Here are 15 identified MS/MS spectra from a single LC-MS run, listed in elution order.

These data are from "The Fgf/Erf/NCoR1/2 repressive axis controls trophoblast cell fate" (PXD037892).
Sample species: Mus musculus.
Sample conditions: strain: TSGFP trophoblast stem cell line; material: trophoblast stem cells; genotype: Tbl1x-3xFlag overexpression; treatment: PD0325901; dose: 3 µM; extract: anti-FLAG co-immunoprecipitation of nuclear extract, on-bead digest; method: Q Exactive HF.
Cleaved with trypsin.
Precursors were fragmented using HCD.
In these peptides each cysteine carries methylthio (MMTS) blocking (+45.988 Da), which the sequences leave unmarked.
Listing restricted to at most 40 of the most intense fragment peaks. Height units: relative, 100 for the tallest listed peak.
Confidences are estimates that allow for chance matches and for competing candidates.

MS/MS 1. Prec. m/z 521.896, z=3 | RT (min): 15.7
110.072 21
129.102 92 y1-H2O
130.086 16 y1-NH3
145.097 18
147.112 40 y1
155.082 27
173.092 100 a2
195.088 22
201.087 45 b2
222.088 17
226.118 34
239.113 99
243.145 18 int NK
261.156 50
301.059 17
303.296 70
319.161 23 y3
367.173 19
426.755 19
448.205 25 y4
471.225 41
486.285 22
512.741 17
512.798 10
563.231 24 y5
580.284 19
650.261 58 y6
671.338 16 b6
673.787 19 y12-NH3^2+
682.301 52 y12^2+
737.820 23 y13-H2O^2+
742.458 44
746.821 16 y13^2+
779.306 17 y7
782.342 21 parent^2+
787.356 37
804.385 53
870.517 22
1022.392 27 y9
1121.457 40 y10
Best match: AENKVENESDEGDK, probability 99%
Theoretical neutral mass: 1562.6696 Da; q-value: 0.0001; Observed mass: 1562.666 Da

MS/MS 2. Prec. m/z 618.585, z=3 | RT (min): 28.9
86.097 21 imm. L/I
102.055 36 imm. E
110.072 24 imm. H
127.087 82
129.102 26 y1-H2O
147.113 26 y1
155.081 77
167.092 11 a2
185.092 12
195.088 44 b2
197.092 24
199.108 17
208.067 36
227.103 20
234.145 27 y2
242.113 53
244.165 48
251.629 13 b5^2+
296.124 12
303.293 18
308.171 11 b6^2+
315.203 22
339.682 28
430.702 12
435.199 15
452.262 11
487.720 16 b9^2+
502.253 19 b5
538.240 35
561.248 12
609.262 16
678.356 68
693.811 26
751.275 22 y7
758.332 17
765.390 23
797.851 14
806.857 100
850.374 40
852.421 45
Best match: GHVAHLEDDEGDDDDSK, probability 90%
Theoretical neutral mass: 1852.7347 Da; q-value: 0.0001; Observed mass: 1852.733 Da
Further peaks fit a co-eluting peptide: GPSPEGSSSSESSPEHAPK/3 at m/z 618.61, with b2 155.081, b3 242.113, y2 244.165, y3 315.203, y4 452.262, y6 678.356, y7 765.390, y8 852.421

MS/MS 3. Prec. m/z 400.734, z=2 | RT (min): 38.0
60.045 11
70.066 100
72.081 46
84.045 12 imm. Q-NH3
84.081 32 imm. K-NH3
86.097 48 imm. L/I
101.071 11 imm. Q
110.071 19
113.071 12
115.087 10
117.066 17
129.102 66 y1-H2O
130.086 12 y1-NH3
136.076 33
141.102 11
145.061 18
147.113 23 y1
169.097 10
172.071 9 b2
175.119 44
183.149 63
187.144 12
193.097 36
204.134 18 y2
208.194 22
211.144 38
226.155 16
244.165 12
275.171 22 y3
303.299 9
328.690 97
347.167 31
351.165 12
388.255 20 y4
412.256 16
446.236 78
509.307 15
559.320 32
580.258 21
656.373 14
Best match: GNQLLAGK, probability 90%
Theoretical neutral mass: 799.4552 Da; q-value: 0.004; Observed mass: 799.453 Da

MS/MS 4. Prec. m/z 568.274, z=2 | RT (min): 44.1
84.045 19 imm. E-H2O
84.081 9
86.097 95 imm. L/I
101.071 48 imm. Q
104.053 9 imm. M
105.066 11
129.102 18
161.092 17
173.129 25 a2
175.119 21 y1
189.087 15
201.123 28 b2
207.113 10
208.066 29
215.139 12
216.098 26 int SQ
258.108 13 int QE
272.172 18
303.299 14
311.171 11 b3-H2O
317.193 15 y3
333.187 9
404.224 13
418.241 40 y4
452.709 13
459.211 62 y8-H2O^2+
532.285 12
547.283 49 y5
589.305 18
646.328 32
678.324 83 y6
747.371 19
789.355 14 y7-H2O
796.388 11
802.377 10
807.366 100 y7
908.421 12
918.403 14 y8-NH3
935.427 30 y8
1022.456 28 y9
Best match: LSQEMETAAR, probability 99%
Theoretical neutral mass: 1134.5339 Da; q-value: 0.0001; Observed mass: 1134.533 Da

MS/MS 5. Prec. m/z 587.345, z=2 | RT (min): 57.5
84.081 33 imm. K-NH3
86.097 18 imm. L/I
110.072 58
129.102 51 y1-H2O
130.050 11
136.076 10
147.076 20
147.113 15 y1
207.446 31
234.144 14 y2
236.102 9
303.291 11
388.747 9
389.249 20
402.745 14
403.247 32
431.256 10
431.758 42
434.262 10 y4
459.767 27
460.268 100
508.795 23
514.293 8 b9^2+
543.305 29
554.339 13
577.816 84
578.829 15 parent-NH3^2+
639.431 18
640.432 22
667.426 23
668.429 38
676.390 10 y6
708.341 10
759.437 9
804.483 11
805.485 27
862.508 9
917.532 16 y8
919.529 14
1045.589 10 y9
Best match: KQQLLESLSK, probability 90%
Theoretical neutral mass: 1172.6765 Da; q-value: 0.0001; Observed mass: 1172.675 Da

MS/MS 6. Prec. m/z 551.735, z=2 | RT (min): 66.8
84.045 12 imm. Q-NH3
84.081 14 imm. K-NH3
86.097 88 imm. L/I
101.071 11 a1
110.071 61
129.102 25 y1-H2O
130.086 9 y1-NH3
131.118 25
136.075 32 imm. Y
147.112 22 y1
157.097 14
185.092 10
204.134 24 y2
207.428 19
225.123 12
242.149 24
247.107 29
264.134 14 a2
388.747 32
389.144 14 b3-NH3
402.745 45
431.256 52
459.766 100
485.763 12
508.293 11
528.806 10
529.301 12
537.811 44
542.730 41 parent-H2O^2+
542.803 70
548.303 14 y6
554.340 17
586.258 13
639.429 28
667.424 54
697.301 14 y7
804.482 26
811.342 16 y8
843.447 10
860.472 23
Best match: QYNCSGSLGK, probability 99%
Theoretical neutral mass: 1101.4583 Da; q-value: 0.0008; Observed mass: 1101.455 Da

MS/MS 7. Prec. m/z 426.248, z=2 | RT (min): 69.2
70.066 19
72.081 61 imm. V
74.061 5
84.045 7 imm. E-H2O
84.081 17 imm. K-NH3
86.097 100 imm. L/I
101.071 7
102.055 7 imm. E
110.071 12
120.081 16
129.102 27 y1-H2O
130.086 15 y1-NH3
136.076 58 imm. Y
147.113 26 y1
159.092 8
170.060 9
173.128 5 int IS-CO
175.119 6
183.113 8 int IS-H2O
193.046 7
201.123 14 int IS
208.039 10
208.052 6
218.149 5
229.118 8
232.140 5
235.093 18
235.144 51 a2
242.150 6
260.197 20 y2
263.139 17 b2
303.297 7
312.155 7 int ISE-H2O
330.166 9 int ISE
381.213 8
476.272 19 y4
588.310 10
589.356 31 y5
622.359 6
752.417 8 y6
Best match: VYISELK, probability 99%
Theoretical neutral mass: 850.4800 Da; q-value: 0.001; Observed mass: 850.481 Da

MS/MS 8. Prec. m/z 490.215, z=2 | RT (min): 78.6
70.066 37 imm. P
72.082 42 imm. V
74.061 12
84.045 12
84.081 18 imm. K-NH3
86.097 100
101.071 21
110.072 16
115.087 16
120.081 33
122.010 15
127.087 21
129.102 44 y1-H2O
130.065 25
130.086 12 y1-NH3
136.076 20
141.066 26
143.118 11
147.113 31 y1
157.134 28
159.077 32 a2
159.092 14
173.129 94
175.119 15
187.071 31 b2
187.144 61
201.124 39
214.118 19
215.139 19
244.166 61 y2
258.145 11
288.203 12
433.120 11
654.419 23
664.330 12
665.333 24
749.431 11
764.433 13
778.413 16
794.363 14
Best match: ADCDVSVPK, probability 90%
Theoretical neutral mass: 978.4151 Da; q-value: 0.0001; Observed mass: 978.415 Da

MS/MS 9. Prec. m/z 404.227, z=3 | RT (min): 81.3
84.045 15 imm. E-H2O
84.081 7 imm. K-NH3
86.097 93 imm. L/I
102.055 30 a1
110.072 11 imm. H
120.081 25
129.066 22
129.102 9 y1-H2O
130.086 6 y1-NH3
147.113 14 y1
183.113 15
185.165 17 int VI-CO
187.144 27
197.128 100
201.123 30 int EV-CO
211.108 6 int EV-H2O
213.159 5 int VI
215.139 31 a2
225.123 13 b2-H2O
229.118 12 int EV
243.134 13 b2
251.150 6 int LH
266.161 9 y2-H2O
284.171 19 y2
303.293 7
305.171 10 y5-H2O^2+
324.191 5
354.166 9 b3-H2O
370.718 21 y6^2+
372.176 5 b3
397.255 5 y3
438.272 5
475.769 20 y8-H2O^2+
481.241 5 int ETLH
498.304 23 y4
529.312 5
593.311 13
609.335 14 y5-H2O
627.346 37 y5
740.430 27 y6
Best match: EIEVIETLHK, probability 99%
Theoretical neutral mass: 1209.6605 Da; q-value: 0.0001; Observed mass: 1209.659 Da

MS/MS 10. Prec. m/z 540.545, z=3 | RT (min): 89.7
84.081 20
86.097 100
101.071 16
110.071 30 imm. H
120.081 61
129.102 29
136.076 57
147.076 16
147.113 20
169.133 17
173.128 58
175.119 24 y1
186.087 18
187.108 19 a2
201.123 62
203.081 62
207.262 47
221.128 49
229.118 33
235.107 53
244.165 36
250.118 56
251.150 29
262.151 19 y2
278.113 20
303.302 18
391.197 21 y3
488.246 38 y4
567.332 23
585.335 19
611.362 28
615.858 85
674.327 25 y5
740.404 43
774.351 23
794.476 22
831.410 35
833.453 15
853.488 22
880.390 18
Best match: VDSDGDACHWPESR, probability 90%
Theoretical neutral mass: 1618.6140 Da; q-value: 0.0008; Observed mass: 1618.613 Da

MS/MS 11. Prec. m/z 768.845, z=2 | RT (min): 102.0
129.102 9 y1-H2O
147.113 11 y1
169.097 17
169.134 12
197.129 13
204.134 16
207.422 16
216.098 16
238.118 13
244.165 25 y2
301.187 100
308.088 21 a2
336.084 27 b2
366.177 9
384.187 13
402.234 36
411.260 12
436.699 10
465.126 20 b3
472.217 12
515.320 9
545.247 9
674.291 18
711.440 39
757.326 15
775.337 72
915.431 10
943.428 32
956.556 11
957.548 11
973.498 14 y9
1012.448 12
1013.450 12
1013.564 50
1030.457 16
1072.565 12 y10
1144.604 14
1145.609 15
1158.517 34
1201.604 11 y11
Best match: CWEVQDSGQTIPK, probability 90%
Theoretical neutral mass: 1535.6748 Da; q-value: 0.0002; Observed mass: 1535.675 Da
Further peaks fit a co-eluting peptide: SRWDETPASQMGGSTPVLTPGK/3 at m/z 768.04, with y2 204.134, y3 301.187, y4 402.234, y5 515.320, b4 545.247, b5 674.291, y7 711.440, b6 775.337, b8 943.428, y11 1013.564, b9 1030.457, y12 1144.604, b10 1158.517

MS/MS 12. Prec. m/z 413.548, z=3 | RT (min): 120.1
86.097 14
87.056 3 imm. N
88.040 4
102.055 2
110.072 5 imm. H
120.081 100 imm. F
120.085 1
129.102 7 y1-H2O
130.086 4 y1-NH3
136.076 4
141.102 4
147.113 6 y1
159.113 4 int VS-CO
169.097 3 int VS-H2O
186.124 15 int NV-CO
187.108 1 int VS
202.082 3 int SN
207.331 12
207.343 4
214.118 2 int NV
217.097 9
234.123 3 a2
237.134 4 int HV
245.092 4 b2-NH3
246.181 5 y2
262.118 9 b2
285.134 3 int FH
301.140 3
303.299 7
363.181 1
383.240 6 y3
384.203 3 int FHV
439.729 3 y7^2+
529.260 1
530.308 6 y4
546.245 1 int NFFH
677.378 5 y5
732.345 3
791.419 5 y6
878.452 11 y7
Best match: FNVSNFFHVK, probability 99%
Theoretical neutral mass: 1237.6244 Da; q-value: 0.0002; Observed mass: 1237.622 Da

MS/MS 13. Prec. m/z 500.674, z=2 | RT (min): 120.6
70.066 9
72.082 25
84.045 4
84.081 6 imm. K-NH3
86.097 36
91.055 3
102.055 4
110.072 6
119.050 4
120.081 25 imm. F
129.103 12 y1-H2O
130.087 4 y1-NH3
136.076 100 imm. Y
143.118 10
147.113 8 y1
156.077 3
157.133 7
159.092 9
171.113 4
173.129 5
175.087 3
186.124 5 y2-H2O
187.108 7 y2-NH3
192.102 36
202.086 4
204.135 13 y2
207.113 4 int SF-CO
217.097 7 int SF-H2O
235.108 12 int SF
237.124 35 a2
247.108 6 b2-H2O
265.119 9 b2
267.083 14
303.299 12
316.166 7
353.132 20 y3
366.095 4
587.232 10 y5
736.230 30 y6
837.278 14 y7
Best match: YTCSFCGK, probability 99%
Theoretical neutral mass: 999.3323 Da; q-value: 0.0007; Observed mass: 999.333 Da

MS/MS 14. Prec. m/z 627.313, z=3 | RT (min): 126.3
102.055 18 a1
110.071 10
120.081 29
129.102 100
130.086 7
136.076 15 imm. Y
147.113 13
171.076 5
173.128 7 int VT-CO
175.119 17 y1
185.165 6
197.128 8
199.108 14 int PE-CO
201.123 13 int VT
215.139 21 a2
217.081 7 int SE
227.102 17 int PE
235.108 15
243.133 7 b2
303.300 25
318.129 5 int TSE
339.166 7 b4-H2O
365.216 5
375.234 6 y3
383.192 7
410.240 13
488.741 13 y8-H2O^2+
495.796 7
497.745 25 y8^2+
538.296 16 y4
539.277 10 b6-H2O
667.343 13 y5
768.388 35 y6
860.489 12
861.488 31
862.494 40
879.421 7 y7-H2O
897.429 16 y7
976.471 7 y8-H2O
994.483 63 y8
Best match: EIGGVTSELPETEYSLR, probability 99%
Theoretical neutral mass: 1878.9211 Da; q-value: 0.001; Observed mass: 1878.917 Da

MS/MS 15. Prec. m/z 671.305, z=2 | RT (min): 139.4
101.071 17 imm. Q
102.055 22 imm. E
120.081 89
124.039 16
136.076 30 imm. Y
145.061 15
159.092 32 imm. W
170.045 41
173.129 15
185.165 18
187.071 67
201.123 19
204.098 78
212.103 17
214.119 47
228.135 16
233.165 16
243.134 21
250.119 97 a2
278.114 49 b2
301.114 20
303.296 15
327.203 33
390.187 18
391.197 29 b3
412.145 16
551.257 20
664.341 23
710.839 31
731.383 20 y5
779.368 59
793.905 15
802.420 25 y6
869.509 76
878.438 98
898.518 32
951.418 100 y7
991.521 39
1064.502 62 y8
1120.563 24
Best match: NYICAWELQR, probability 90%
Theoretical neutral mass: 1340.6006 Da; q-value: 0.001; Observed mass: 1340.595 Da